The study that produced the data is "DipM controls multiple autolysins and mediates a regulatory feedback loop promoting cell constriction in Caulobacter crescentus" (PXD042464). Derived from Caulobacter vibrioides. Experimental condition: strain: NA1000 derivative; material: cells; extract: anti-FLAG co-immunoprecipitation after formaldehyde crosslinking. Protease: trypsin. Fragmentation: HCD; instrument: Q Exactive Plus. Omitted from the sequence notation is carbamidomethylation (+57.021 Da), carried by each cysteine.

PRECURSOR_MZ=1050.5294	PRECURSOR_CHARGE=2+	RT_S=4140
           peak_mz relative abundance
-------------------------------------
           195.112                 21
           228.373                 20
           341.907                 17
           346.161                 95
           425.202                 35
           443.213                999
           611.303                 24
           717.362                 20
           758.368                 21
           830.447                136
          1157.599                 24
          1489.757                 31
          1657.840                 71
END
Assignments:
* 346.16 = y3 +PTE
* 443.21 = y4 +P
* 611.30 = y6 +PA
* 758.37 = y7 +F
* 717.36 = b7
* 830.45 = b8 +L
* 1157.60 = b11 +PMV
* 1489.76 = b14 +ANF
* 1657.84 = b16 +PA
* 425.20 = y4-H2O
* 195.11 = int PP
Leading candidate: KGMDTLALPMVANFPAPPTE, highly likely
Modifications: none; Molecular formula: C94H150N22O28S2; Monoisotopic mass: 2099.0431 Da; Share of listed intensity explained: 98%; Bond coverage: 7 of 19; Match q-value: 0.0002; Protein: Soluble lytic murein transglycosylase SdpA (sdpA, A0A0H3C7P1); Organism: Caulobacter vibrioides; Neutral mass: 2099.044 Da